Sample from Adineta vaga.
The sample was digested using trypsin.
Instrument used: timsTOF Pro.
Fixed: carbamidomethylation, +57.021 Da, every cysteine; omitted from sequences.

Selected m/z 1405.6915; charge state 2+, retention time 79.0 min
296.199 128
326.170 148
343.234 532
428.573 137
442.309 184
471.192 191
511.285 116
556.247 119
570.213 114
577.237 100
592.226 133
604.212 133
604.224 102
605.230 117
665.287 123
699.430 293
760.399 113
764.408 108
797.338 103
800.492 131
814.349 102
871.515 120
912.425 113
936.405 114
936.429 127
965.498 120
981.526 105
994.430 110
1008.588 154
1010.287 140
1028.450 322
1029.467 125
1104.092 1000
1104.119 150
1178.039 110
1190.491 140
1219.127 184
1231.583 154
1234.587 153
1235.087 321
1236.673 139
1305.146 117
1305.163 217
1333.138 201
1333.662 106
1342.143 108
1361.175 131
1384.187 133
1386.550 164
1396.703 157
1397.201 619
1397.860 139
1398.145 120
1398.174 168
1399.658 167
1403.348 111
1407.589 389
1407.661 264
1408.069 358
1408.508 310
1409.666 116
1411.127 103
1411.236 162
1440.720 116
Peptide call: TTGDNDPLDVCEIGTTLHATGSIVPVK (prob. 65%); TTGDNDPIDVCEIGTTLHATGSVIPVK (prob. 20%)
Different peptides fit this precursor.
Precursor neutral mass: 2809.368 Da
Interpreted peaks for the leading candidate:
296.199	internal-VPV
326.170	internal-DPL
343.234	y3
442.309	y4
471.192	b5-H2O
604.224	b6
699.430	y7
797.338	b8-NH3
800.492	y8
814.349	b8
871.515	y9
1008.588	y10
1028.450	b10
1104.092	y21²⁺
1234.587	b24²⁺
1235.087	b24²⁺+i
1396.703	parent-H2O²⁺
1397.201	parent-NH3²⁺